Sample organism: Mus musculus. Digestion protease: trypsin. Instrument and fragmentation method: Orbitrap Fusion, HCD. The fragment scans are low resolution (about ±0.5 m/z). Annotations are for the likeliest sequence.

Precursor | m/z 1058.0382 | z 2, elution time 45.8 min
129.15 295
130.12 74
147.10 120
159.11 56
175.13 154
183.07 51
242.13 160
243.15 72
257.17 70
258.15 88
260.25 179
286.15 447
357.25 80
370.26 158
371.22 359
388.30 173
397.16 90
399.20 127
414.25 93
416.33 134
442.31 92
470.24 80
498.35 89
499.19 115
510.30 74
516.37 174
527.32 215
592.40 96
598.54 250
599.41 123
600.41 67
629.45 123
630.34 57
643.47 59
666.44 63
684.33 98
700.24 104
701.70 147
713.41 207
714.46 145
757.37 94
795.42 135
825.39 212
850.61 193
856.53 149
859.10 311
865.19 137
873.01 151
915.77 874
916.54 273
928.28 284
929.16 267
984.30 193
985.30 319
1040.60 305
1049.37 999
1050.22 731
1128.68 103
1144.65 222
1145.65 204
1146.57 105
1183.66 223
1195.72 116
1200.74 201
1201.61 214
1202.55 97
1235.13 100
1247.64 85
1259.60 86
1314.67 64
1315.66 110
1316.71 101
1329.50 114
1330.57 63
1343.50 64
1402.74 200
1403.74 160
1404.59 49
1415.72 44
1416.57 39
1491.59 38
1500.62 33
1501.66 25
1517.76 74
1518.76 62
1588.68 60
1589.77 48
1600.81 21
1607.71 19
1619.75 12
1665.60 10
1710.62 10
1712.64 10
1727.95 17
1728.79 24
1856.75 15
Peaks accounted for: 147.10 [y1 +K]; 260.25 [y2 +L]; 388.30 [y3 +Q]; 516.37 [y4 +Q]; 629.45 [y5 +L]; 856.53 [y7 +RA]; 1200.74 [y10 +ESQ]; 1315.66 [y11 +D]; 1402.74 [y12 +S]; 1517.76 [y13 +D]; 859.10 [y15²⁺ +QA]; 915.77 [y16²⁺ +L]; 286.15 [b3 +LGD]; 399.20 [b4 +L]; 527.32 [b5 +Q]; 713.41 [b7 +AD]; 1259.60 [b12]; 1415.72 [b13 +R]; 1727.95 [b16 +ALQ]; 985.30 [b18²⁺ +QL]; 129.15 [y1-H2O]; 370.26 [y3-H2O]; 498.35 [y4-H2O]; 1183.66 [y10-NH3]; 510.30 [b5-NH3]; 258.15 [a3]; 371.22 [a4 or y3-NH3]; 1049.37 [precursor-H2O²⁺]; 630.34 [y5 isotope]; 1316.71 [y11 isotope]; 1403.74 [y12 isotope]; 1416.57 [b13 isotope]; 1518.76 [y13 isotope]
Suggested sequence: LGDLQADSDESQRALQQLK
Probability: 99%
PTMs: none
Formula: C87H147N27O34
Theoretical neutral mass: 2114.0604 Da
Precursor mass error: +0.7 ppm
Intensity explained: 48%
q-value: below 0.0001
Source protein: Unconventional myosin-XVIIIa (Myo18a, Q9JMH9)
Protein positions: 1407-1425
Taxon: Mus musculus
Residues whose order the peaks leave open: L1-D3, E10-Q12